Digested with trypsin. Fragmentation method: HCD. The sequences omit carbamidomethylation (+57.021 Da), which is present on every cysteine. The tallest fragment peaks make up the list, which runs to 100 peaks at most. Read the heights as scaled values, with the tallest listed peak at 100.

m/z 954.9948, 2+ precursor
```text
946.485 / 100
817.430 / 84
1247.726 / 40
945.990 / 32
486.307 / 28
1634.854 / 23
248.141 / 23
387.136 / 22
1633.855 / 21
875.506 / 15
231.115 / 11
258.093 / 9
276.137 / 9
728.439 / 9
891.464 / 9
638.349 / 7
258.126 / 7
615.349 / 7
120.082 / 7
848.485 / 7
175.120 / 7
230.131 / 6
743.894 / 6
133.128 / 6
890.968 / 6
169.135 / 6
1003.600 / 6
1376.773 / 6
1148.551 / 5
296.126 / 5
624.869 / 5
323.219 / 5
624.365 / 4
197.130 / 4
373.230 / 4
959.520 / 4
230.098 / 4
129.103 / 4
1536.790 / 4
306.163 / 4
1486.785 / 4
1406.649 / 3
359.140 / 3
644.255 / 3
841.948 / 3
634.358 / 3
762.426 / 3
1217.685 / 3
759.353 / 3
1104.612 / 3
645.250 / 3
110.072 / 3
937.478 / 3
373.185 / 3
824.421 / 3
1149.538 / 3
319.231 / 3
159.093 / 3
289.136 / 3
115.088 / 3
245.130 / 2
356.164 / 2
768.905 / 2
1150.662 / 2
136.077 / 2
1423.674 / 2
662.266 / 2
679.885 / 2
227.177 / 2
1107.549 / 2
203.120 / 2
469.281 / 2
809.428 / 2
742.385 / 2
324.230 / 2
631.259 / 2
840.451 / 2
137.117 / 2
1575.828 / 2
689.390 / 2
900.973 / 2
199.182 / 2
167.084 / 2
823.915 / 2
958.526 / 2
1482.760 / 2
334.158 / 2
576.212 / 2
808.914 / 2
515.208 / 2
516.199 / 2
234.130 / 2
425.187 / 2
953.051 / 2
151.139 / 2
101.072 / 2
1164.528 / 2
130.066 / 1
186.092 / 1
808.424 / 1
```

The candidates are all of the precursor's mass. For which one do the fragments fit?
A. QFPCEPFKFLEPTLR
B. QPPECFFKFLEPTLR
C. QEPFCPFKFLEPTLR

Choice A, QFPCEPFKFLEPTLR. Matches among the b and y ions: 19 for A, 9 for B and 12 for C.

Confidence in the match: very strong
Fragment annotation:
- a1, 101.072
- imm F, 120.082
- y1, 175.120
- int PC-CO, 230.098
- int FP, 245.130
- a2, 248.141
- int PC, 258.093
- b2-H2O, 258.126
- b2, 276.137
- b3-NH3, 356.164
- b3, 373.185
- int PCE, 387.136
- y4-NH3, 469.281
- y4, 486.307
- b4-H2O, 515.208
- b4-NH3, 516.199
- y5, 615.349
- y10 2+, 624.365
- y10 2+ isotope, 624.869
- int PCEPF, 631.259
- b5-H2O, 644.255
- b5, 662.266
- y11-H2O 2+, 679.885
- y6, 728.439
- int PCEPFK, 759.353
- int PFKFLE, 762.426
- y12 2+, 768.905
- y13-H2O 2+, 808.424
- y13-NH3 2+, 808.914
- y13 2+, 817.430
- y7, 875.506
- y14 2+, 890.968
- y14 2+ isotope, 891.464
- parent-H2O 2+, 945.990
- parent-NH3 2+, 946.485
- y8, 1003.600
- y9, 1150.662
- b9-NH3, 1164.528
- y10, 1247.726
- y11, 1376.773
- b11-NH3, 1406.649
- b11, 1423.674
- y12, 1536.790
- y13, 1633.855
- y13 isotope, 1634.854